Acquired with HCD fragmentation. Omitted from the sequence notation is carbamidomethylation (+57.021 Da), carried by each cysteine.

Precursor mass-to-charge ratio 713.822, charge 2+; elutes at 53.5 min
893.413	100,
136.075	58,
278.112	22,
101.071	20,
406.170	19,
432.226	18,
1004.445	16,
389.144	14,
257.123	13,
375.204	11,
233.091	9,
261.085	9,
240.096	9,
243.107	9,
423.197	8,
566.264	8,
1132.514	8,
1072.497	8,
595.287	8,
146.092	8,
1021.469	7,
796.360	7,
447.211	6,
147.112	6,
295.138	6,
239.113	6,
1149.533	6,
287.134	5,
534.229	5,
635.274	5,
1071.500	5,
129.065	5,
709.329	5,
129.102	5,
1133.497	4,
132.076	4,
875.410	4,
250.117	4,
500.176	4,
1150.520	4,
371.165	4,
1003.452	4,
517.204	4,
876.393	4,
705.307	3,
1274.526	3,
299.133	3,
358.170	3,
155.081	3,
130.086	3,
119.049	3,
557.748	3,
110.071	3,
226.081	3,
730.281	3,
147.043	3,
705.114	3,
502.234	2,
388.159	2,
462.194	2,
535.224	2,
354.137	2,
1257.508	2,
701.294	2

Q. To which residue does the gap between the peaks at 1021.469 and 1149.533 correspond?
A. The step is 128.064; glutamine (Q) has residue mass 128.059 and matches it.

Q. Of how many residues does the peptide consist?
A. Residues: 12.

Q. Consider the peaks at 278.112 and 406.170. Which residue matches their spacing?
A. The separation is 128.058, consistent with glutamine (Q) at residue mass 128.059.

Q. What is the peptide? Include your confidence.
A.
- YNQQPSNYGPMK (prob. 99%)

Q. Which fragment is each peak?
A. 101.07 is imm. Q, 129.10 is y1-H2O+, 130.09 is y1-NH3+, 136.08 is imm. Y, 147.11 is y1+, 155.08 is internal GP, 243.11 is internal NQ, 250.12 is a2+, 257.12 is internal QQ, 261.09 is b2-NH3+, 278.11 is b2+, 299.13 is internal PSN, 371.17 is internal NQQ, 375.20 is y3+, 388.16 is b3-H2O+, 389.14 is b3-NH3+, 406.17 is b3+, 432.23 is y4+, 447.21 is y8++, 462.19 is internal PSNY, 502.23 is y9-H2O++, 517.20 is b4-NH3+, 534.23 is b4+, 566.26 is y10-H2O++, 595.29 is y5+, 705.31 is prec-NH3++, 709.33 is y6+, 796.36 is y7+, 875.41 is y8-H2O+, 876.39 is y8-NH3+, 893.41 is y8+, 1003.45 is y9-H2O+, 1004.45 is y9-NH3+, 1021.47 is y9+, 1132.51 is y10-NH3+, 1149.53 is y10+

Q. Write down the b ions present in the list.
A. b2, b3 and b4.

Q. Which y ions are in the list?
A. y1, y3, y4, y5, y6, y7, y8, y9 and y10.